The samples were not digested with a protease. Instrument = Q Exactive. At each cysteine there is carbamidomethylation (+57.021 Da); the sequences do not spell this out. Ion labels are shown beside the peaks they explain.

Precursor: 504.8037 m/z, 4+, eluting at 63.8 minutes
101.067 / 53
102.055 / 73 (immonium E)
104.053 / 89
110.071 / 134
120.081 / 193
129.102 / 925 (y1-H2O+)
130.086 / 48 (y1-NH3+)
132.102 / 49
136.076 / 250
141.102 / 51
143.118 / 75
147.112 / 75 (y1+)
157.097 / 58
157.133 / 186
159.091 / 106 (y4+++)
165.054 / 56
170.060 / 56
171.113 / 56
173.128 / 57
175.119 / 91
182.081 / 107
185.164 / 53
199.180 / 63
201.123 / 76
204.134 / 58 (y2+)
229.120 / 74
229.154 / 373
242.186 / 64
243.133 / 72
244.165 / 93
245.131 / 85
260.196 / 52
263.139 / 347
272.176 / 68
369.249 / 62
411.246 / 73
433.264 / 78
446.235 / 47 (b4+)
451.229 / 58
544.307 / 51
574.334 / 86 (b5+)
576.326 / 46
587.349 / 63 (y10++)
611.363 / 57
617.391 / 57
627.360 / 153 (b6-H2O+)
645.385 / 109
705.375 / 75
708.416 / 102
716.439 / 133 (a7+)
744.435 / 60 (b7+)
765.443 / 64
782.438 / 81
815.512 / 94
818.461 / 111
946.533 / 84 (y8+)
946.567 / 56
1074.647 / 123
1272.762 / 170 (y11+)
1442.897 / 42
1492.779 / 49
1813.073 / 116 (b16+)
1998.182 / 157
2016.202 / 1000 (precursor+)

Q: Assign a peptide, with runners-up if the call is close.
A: SRTTKAVVVKKIETRDGK 0.99

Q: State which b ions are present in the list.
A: b4, b5, b7 and b16.

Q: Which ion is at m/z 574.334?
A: The ion b5+ accounts for m/z 574.334: the first 5 residues (SRTTK), charge 1+.